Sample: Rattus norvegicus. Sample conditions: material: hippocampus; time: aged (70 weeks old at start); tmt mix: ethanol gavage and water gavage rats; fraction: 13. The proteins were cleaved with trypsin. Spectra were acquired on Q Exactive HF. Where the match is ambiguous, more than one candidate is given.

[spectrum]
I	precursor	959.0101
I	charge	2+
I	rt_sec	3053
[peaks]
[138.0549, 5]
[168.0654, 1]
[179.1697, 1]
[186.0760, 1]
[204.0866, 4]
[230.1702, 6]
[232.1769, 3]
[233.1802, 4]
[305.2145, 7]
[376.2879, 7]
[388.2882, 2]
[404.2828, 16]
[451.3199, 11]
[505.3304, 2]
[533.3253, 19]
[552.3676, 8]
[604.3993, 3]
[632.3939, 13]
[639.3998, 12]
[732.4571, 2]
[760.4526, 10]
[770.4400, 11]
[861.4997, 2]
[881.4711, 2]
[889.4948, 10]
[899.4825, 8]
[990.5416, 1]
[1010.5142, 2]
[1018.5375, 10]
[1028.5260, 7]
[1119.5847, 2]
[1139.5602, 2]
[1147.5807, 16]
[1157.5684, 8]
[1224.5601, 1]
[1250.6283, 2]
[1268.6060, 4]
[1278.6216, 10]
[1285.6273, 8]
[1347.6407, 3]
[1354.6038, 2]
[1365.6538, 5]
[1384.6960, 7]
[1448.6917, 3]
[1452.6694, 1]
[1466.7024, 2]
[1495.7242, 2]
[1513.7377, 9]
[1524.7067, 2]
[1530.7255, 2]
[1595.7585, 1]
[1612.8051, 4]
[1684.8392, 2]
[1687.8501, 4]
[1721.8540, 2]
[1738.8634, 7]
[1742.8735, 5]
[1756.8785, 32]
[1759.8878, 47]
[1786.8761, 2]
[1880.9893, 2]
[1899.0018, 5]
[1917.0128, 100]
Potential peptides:
1) [+304.2071]-VEVQEEEMSTK[+304.2071] - 99%
Molecular formula: C69[13C]14H139N15[15N]4O29S | Theoretical neutral mass: 1916.0058 Da | Precursor mass error: -0.1 ppm | Matched intensity: 70% | Bonds covered: 10 of 10 | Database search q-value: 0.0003 | Protein match: A-kinase anchor protein 12 (Akap12, Q5QD51) | Species: Rattus norvegicus | Measured neutral mass: 1916.006 Da | Residues whose order the peaks leave open: none
Assignments: 1917.0128 is parent+; 533.3253 is b2+; 404.2828 is b1+; 1147.5807 is b7+; 632.3939 is b3+; 639.3998 is y3+; 770.4400 is y4+; 451.3199 is y1+; 760.4526 is b4+; 1278.6216 is b8+; 889.4948 is b5+; 1018.5375 is b6+; 1513.7377 is y10+; 1157.5684 is y7+; 899.4825 is y5+; 552.3676 is y2+; 1285.6273 is y8+; 1028.5260 is y6+; 305.2145 is cleaved tag; 376.2879 is a1+; 1384.6960 is y9+; 1365.6538 is b9+; 1268.6060 is y8-NH3+; 604.3993 is a3+; 1448.6917 is b10-H2O+; 1347.6407 is b9-H2O+; 1466.7024 is b10+; 505.3304 is a2+; 1119.5847 is a7+; 1495.7242 is y10-H2O+; 861.4997 is a5+; 732.4571 is a4+; 1250.6283 is a8+; 1010.5142 is y6-H2O+; 1139.5602 is y7-H2O+; 881.4711 is y5-H2O+; 990.5416 is a6+